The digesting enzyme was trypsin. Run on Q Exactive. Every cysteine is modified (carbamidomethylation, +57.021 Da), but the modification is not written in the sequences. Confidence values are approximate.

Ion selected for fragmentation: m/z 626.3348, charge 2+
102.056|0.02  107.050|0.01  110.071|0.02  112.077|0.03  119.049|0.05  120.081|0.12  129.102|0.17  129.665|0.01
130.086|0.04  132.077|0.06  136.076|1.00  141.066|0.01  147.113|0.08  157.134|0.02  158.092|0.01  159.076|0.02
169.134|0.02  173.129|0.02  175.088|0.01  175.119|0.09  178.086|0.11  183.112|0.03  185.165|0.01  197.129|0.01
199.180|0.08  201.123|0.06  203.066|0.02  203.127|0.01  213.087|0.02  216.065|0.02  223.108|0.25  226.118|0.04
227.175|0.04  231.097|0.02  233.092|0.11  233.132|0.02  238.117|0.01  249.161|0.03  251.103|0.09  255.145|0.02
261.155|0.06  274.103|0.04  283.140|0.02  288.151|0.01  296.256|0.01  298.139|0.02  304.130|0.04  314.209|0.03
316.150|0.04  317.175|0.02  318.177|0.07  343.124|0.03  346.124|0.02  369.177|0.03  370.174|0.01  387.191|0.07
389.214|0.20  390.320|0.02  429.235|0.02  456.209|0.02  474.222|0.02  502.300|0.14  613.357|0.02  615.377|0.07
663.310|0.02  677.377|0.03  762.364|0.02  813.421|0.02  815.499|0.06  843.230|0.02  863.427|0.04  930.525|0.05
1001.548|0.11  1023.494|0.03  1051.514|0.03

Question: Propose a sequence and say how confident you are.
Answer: YSADSLILAGNK - confident

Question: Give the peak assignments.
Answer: y1-H2O 129.102 | y1-NH3 130.086 | Imm-Y 136.076 | internal SA-H2O 141.066 | y1 147.113 | internal SA 159.076 | internal SL-CO 173.129 | internal SL-H2O 183.112 | internal LI-CO 199.180 | internal SL 201.123 | internal DS 203.066 | a2 223.108 | internal LI 227.175 | b2-H2O 233.092 | b2 251.103 | y2 261.155 | internal SAD 274.103 | internal DSL-H2O 298.139 | b3-H2O 304.130 | internal SLI 314.209 | internal DSL 316.150 | y3 318.177 | y4 389.214 | internal DSLI 429.235 | y5 502.300 | y6 615.377 | y8 815.499 | y9 930.525

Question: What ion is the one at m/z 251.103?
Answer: The peak at m/z 251.103 is the ion b2, which here means the first 2 residues (YS), charge 1+.

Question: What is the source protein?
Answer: PDZ domain-containing protein (TPE_1004, S5ZTN6, Treponema pedis), residues 118 to 129.

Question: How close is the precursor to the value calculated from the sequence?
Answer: m/z (calc) = 626.3326; error = +3.5 ppm.

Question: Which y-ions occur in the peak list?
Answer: y1, y2, y3, y4, y5, y6, y8 and y9.